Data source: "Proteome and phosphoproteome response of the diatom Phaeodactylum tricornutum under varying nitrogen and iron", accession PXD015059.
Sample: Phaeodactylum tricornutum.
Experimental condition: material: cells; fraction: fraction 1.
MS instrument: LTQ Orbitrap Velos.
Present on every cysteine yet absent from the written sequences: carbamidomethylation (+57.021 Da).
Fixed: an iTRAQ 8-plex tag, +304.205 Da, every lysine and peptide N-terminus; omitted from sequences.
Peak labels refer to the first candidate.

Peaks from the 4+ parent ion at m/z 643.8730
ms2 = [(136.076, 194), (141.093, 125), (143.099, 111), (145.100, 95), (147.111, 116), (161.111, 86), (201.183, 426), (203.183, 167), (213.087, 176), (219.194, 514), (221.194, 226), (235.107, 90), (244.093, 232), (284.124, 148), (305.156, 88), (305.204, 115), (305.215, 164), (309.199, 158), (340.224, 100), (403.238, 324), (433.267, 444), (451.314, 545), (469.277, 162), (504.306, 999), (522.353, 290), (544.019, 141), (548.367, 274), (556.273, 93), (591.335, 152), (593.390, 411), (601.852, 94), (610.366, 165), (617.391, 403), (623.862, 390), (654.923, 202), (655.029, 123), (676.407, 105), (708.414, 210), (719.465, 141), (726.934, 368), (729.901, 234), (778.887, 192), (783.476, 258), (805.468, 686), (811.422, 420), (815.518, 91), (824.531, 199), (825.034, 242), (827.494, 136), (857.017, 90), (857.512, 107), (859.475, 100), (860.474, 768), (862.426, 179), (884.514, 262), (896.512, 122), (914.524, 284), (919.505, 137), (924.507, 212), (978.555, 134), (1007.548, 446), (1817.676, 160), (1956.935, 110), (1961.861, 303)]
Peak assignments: int(PD) at 213.087; int(QD) at 244.093; int(PDA) at 284.124; intact tag at 305.215; y5++ at 403.238; b1 at 433.267; y1 at 451.314; b2 at 504.306; y2 at 522.353; y3 at 593.390; b3 at 617.391; y7++ at 676.407; y4 at 708.414; y8++ at 726.934; y9++ at 783.476; y5 at 805.468; b9++ at 827.494; y10++ at 857.017; y10++ 13C at 857.512; b5 at 860.474; b10++ at 884.514; y11++ at 914.524; y6 at 919.505; y12++ at 978.555; b6 at 1007.548
Assignment: QAIQDFLTKNPDAAK
Estimated probability: 99%
Modified residues: only the fixed ones | Elemental formula: C94[13C]21H190N29[15N]3O33 | Mass error: -6.2 ppm | Matched intensity: 53% | Cleavages seen: 14 of 14 | Observed mass: 2571.463 Da | Residues whose order the peaks leave open: none